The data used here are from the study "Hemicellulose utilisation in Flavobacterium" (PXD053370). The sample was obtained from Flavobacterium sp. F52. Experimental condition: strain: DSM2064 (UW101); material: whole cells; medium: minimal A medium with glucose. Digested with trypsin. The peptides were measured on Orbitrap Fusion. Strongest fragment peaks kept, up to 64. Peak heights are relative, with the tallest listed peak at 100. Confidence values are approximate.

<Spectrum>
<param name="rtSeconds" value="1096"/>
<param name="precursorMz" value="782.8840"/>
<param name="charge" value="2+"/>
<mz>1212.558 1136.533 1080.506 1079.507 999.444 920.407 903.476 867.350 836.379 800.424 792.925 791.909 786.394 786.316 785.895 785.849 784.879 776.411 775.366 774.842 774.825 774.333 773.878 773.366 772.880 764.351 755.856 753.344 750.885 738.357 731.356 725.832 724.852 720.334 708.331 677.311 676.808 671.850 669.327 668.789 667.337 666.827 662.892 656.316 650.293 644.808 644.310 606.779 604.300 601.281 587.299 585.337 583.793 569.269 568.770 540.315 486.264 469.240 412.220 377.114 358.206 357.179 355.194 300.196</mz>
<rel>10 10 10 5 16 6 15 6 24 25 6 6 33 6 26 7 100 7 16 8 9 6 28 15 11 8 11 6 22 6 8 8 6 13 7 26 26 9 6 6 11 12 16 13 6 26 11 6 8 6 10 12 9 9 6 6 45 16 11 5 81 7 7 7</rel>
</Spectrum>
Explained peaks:
m/z 358.206: y3
m/z 486.264: y4
m/z 773.878: parent-H2O++
m/z 677.311: y12++ isotope
m/z 676.808: y12++
m/z 644.808: y12-CH4SO++
m/z 750.885: parent-CH4SO++
m/z 469.240: y4-NH3
m/z 656.316: b7-CH4SO
m/z 585.337: y5
m/z 1136.533: y10
m/z 300.196: b3
m/z 867.350: b8
m/z 568.770: y10++
m/z 1079.507: b10
Suggested sequence: LVSESM(ox)GM(ox)IVQPNK, 0.99
PTMs: oxidation on M6 and oxidation on M8
Chemical formula: C65H113N17O23S2
Precursor error: -6.5 ppm
Matched intensity: 36%
Bonds covered: 7 of 13
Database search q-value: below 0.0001
Neutral mass: 1563.753 Da
Order taken from the database: L1-V2, S5-M8, P12-K14